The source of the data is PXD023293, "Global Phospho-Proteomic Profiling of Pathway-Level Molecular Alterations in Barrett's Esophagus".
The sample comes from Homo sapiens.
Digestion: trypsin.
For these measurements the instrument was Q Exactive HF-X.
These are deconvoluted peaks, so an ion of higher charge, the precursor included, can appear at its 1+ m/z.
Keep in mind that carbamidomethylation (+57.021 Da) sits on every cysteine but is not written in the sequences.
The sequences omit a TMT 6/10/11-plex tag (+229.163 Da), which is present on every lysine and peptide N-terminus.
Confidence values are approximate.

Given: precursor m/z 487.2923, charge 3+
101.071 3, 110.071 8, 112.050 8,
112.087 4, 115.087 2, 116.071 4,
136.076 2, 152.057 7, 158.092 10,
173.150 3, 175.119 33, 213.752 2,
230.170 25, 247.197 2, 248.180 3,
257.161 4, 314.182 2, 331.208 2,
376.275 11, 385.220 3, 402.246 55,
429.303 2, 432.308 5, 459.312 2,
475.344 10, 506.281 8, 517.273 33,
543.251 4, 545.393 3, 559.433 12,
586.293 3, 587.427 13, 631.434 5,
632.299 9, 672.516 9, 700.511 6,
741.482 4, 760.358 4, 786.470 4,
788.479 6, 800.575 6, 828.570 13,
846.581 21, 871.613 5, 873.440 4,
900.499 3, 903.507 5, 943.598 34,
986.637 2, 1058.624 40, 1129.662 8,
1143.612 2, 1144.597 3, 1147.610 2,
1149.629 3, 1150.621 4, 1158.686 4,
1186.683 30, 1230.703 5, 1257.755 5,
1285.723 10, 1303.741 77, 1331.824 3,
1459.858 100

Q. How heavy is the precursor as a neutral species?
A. In daltons, 1458.855, from (m/z − 1.00728) × 3.

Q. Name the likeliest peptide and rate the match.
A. KIQN[Deamidated]DAGVR
Match probability: 0.99

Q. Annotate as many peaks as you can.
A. [(1459.858, "precursor"), (402.246, "y4"), (1058.624, "b5"), (943.598, "b4"), (175.119, "y1"), (517.273, "y5"), (1186.683, "b7"), (230.170, "whole tag"), (828.570, "b3"), (587.427, "b1"), (559.433, "a1"), (158.092, "y1-NH3"), (672.516, "a2"), (632.299, "y6"), (1129.662, "b6"), (700.511, "b2"), (800.575, "a3"), (112.087, "immonium R-NH3"), (1158.686, "a7"), (873.440, "y8"), (760.358, "y7"), (257.161, "y2-NH3"), (385.220, "y4-NH3"), (101.071, "immonium Q"), (314.182, "y3-NH3"), (331.208, "y3")]

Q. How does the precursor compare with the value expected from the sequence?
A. Expected m/z 487.2926; deviation -0.7 ppm.

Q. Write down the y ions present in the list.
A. y1, y3, y4, y5, y6, y7 and y8.